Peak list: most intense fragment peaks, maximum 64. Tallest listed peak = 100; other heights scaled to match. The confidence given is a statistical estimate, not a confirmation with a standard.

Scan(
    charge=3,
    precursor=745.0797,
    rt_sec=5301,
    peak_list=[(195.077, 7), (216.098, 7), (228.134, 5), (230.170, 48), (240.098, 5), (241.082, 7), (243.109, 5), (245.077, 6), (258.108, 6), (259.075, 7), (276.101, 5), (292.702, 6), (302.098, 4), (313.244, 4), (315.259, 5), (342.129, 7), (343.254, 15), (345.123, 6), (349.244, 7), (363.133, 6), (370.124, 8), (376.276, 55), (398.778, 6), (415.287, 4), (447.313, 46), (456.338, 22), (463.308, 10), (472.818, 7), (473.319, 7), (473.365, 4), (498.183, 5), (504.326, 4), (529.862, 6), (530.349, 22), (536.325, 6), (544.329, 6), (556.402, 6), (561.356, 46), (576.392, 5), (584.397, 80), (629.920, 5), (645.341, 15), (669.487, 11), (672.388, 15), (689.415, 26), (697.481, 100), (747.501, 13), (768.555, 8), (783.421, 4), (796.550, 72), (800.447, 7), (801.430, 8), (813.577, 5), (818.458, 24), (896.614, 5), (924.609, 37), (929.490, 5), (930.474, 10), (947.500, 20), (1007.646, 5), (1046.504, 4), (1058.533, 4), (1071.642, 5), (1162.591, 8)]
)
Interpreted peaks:
y1 376.276
y2 447.313
y3 561.356
y4 689.415
y5 818.458
y6 947.500
y8 1162.591
b1 343.254
b2 456.338
b3 584.397
b4 697.481
b5 796.550
b6 924.609
b7 1071.642
y3-NH3 544.329
y4-NH3 672.388
y5-H2O 800.447
y5-NH3 801.430
y6-H2O 929.490
y6-NH3 930.474
y7-NH3 1058.533
b7-CH4SO 1007.646
a1 315.259
a3 556.402
a4 669.487
a5 768.555
a6 896.614
internal SQ 216.098
internal VQ 228.134
internal QE-H2O 240.098
internal QN 243.109
internal QE 258.108
internal QM[Oxidation] 276.101
internal QM[Oxidation]S-H2O 345.123
internal QM[Oxidation]S 363.133
cleaved tag 230.170
Call: [TMT6plex]-LLQLVQM[Oxidation]SQEEQNAK[TMT6plex]
Probability: 99%
Intensity explained: 79%
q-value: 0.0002
Source protein: Bruchpilot, isoform N (brp, A0ACD4DAP6)
Location: 2188-2202
Order taken from the database: S8-Q9

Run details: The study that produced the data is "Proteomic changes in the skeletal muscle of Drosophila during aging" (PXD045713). This sample is of Drosophila melanogaster origin. The proteins were cleaved with trypsin. The fragmentation method was HCD, and the measurements were made on Orbitrap Fusion.